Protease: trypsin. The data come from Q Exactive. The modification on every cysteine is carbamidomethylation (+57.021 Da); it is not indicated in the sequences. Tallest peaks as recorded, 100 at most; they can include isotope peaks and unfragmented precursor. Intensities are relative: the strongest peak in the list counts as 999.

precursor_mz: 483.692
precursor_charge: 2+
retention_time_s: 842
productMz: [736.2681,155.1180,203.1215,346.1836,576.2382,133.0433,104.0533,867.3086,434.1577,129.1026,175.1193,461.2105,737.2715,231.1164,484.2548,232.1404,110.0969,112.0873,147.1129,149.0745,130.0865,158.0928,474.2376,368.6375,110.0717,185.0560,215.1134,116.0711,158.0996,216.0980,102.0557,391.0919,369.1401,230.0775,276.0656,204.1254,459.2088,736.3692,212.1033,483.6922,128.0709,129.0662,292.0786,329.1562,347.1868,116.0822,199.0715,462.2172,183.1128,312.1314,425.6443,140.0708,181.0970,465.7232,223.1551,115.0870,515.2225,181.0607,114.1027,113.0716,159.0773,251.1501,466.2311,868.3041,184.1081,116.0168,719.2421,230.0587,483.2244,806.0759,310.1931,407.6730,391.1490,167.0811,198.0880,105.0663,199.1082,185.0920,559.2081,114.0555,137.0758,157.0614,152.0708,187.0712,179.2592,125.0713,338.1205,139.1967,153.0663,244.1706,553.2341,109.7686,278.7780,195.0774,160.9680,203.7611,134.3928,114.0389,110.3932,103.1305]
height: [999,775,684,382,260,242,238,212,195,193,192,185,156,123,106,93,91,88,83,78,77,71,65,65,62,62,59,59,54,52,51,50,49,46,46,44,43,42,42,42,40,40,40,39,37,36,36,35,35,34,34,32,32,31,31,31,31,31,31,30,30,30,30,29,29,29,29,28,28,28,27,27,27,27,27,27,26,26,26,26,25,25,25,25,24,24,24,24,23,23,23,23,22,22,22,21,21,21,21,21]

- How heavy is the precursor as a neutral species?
  The calculation (m/z − 1.00728) × 2 returns 965.369 Da.

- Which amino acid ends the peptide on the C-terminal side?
  That is arginine (R).

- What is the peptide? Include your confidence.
  VMCDDNGR
Estimated probability: 0.99

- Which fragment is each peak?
  736.2681 y6
203.1215 a2
346.1836 y3
576.2382 y5
133.0433 imm. C(cam)
104.0533 imm. M
867.3086 y7
434.1577 y7²⁺
175.1193 y1
461.2105 y4
737.2715 y6 M+1
231.1164 b2
232.1404 y2
112.0873 imm. R-NH3
158.0928 y1-NH3
368.6375 y6²⁺
215.1134 y2-NH3
391.0919 internal CDD
369.1401 y6²⁺ M+1
230.0775 internal DN
276.0656 internal CD
204.1254 a2 M+1
483.6922 precursor²⁺
292.0786 internal MC
329.1562 y3-NH3
347.1868 y3 M+1
462.2172 y4 M+1
425.6443 y7-NH3²⁺
868.3041 y7 M+1
719.2421 y6-NH3
391.1490 b3
559.2081 y5-NH3

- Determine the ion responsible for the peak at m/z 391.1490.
  The peak at m/z 391.1490 belongs to b3, i.e. the first 3 residues (VMC), charge 1+.

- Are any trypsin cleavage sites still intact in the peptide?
  It has none.

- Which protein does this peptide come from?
  Polyadenylate-binding protein (Bm7261, A0A1P6CAQ7), residues 335 to 342; the same sequence is also encoded elsewhere (other genes: 2).